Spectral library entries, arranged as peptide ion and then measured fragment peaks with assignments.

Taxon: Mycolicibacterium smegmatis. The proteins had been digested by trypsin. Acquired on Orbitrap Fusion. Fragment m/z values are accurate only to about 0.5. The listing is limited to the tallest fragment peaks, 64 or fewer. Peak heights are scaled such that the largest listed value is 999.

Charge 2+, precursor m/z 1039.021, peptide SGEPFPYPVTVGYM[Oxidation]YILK
120.20 <145> Imm-F
129.24 <201> y1-H2O
130.10 <164>
136.16 <292> Imm-Y
147.12 <199> y1
159.12 <144>
169.08 <284>
175.14 <165>
185.16 <130>
197.14 <199>
215.16 <123>
217.13 <999>
227.09 <502>
228.20 <137>
233.14 <682>
234.03 <147>
235.19 <125>
245.22 <594>
247.12 <133>
261.17 <399>
274.07 <239> b3
284.20 <181>
298.20 <193>
325.24 <130>
342.19 <162>
353.13 <141> b4-H2O
359.18 <129>
368.13 <137>
371.21 <329> b4
376.22 <229>
397.29 <127>
454.28 <118>
458.19 <129>
469.20 <120>
472.29 <132>
490.28 <138> a5
505.27 <167>
506.35 <159>
518.31 <292> b5
519.39 <123>
534.28 <124>
556.25 <115>
569.43 <110>
617.32 <114>
639.48 <112>
650.52 <385> y11(2+)
683.35 <114> y5
743.13 <118>
778.33 <112> b7
839.50 <161>
903.48 <221> y7
904.46 <215>
976.65 <128>
988.33 <129>
1002.60 <127> y8
1041.69 <144>
1103.66 <280> y9
1104.62 <137> y9+i
1105.80 <131>
1235.81 <370>
1236.71 <306>
1299.76 <413> y11
1300.74 <509>
1301.71 <117>
Assignment confidence: 0.99

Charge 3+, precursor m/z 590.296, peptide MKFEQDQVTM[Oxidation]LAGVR
120.24 <184> Imm-F
129.11 <999>
130.07 <568>
136.04 <321>
147.14 <299>
158.10 <173> y1-NH3
159.10 <620>
173.06 <419>
175.10 <563> y1
183.10 <188>
185.16 <325>
187.14 <235>
199.17 <240>
200.12 <195>
201.11 <694>
214.06 <283>
215.21 <188>
229.12 <286>
230.09 <223>
232.11 <231> a2
233.17 <184>
249.10 <179>
256.14 <188>
276.15 <267>
294.25 <179>
331.33 <516> y3
339.10 <255>
347.24 <201>
349.35 <178>
354.30 <198>
390.43 <224> b6(2+)
398.18 <208>
402.28 <984> y4
430.19 <175>
441.40 <233>
454.21 <183> b7(2+)
460.92 <171>
493.28 <173>
499.55 <182>
515.39 <824> y5
516.31 <209> y5+i
518.16 <299>
524.34 <194>
525.62 <315>
563.24 <358>
564.28 <244>
571.33 <234>
578.25 <221>
598.37 <564>
648.30 <218>
656.73 <214>
662.41 <470> y6
663.34 <336>
664.30 <197>
673.40 <230>
699.42 <796>
733.45 <201>
745.77 <196>
763.48 <682> y7
764.46 <208> y7+i
780.30 <190>
907.43 <191> b7
978.57 <318>
979.56 <196>
Assignment confidence: 0.98

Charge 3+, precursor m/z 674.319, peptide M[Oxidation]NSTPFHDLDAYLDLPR
129.09 <150>
130.03 <249>
136.11 <690> Imm-Y
137.11 <68>
147.07 <121>
159.14 <133>
173.08 <420>
175.10 <209> y1
181.11 <77>
185.10 <107>
193.12 <903> y3(2+)
198.11 <92>
201.17 <134>
217.10 <185>
218.16 <147>
221.08 <414>
240.13 <101>
245.11 <72> b2-NH3
253.12 <136>
262.11 <144> b2
272.18 <168> y2
285.19 <117>
289.20 <132>
290.13 <333>
308.13 <369>
349.21 <80> b3
358.19 <93>
375.27 <114>
385.30 <514> y3
386.20 <117> y3+i
392.18 <345>
393.29 <83>
403.24 <96>
432.22 <92> b4-H2O
481.27 <93>
482.14 <79>
491.25 <293>
497.21 <109>
500.25 <240> y4
501.23 <71> y4+i
579.75 <83>
586.32 <67>
598.14 <69>
613.35 <220> y5
614.43 <115> y5+i
664.49 <183> y11(2+)
677.33 <225> b6-NH3
725.33 <80>
776.37 <171> y6
777.39 <119>
786.70 <78> y13(2+)
791.42 <191>
847.45 <189> y7
848.44 <999>
849.48 <215>
961.47 <218>
962.51 <170>
963.62 <123>
1048.51 <380>
1049.52 <123>
1075.59 <90> y9
1076.52 <100>
1190.61 <120> y10
1191.66 <81> y10+i
Assignment confidence: 0.99